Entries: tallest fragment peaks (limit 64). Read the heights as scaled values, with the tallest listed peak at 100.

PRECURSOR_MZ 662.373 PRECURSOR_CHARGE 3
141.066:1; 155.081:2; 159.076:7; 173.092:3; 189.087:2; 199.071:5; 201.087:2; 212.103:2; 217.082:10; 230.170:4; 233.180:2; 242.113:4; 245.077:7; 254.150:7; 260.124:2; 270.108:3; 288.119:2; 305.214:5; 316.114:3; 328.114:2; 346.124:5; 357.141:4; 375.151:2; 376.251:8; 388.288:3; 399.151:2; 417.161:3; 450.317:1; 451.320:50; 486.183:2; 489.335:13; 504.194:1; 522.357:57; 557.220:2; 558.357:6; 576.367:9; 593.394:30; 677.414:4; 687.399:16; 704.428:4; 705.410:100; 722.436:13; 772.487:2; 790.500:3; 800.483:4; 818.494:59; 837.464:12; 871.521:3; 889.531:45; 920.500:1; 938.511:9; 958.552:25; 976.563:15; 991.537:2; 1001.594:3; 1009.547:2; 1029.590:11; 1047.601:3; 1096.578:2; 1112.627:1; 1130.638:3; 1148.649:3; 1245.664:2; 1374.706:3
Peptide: [+304.2071]-ALSELASATDEAAK[+304.2071]
Certainty: 99%
PTMs: a TMTpro tag on the N-terminus and a TMTpro tag on K14
Theoretical neutral mass: 1984.0974 Da
Backbone bonds with an ion: 13 of 13
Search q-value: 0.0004
Protein's organism: Python bivittatus
Measured neutral mass: 1984.097 Da
Peaks accounted for:
141.066:1 [internal AS-18]; 155.081:2 [internal AT-18]; 159.076:7 [internal AS]; 173.092:3 [internal AT]; 189.087:2 [internal SE-28]; 199.071:5 [internal SE-18]; 201.087:2 [internal EA]; 212.103:2 [?]; 217.082:10 [internal SE]; 230.170:4 [?]; 233.180:2 [?]; 242.113:4 [internal SAT-18]; 245.077:7 [internal DE]; 254.150:7 [?]; 260.124:2 [internal SAT]; 270.108:3 [internal ATD-18]; 288.119:2 [internal ATD]; 305.214:5 [whole tag]; 316.114:3 [internal DEA]; 328.114:2 [internal TDE-18]; 346.124:5 [internal TDE]; 357.141:4 [?]; 375.151:2 [internal SATD]; 376.251:8 [b1]; 388.288:3 [?]; 399.151:2 [?]; 417.161:3 [internal ATDE]; 450.317:1 [?]; 451.320:50 [y1]; 486.183:2 [?]; 489.335:13 [b2]; 504.194:1 [?]; 522.357:57 [y2]; 557.220:2 [?]; 558.357:6 [b3-18]; 576.367:9 [b3]; 593.394:30 [y3]; 677.414:4 [a4]; 687.399:16 [b4-18]; 704.428:4 [y4-18]; 705.410:100 [b4]; 722.436:13 [y4]; 772.487:2 [?]; 790.500:3 [a5]; 800.483:4 [b5-18]; 818.494:59 [b5]; 837.464:12 [y5]; 871.521:3 [b6-18]; 889.531:45 [b6]; 920.500:1 [y6-18]; 938.511:9 [y6]; 958.552:25 [b7-18]; 976.563:15 [b7]; 991.537:2 [y7-18]; 1001.594:3 [?]; 1009.547:2 [y7]; 1029.590:11 [b8-18]; 1047.601:3 [b8]; 1096.578:2 [y8]; 1112.627:1 [?]; 1130.638:3 [b9-18]; 1148.649:3 [b9]; 1245.664:2 [b10-18]; 1374.706:3 [b11-18]

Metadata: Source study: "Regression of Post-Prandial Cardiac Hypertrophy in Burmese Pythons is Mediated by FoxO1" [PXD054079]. Derived from Python bivittatus. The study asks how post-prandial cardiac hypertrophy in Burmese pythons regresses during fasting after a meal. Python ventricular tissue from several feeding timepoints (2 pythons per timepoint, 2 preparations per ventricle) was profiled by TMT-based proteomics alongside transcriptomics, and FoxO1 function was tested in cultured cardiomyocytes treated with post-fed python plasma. Recorded for this sample: material: heart ventricle tissue; mixed: pooled feeding timepoints (TMT multiplex). The protein sample was treated with trypsin for digestion. Source instrument: Q Exactive HF-X. Fragments with a clear isotope pattern were recalculated as singly charged ions.